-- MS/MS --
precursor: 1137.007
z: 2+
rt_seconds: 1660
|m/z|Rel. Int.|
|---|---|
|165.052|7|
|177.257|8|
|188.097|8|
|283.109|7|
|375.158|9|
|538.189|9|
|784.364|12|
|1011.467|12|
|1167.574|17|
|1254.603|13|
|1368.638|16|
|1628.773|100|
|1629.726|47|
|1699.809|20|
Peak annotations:
- y7, 784.364
- y9, 1011.467
- y11, 1167.574
- y12, 1254.603
- y13, 1368.638
- y15, 1628.773
- y16, 1699.809
Candidates: {"EDNNTAPYNSGVNLSSSSNFR": "probable"}
Modified residues: none
Bond coverage: 7 of 20
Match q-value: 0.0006
Residues whose order the peaks leave open: E1-T5, P7-Y8, G11-V12, N13-L14, S15-R21

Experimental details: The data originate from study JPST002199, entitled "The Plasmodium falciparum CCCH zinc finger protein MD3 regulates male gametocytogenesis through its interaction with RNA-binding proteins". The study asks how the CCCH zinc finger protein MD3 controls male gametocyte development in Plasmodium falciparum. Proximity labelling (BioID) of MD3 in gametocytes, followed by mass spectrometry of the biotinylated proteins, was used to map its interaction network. The sample: organism: Plasmodium falciparum. Protease: trypsin. Dissociation method: HCD.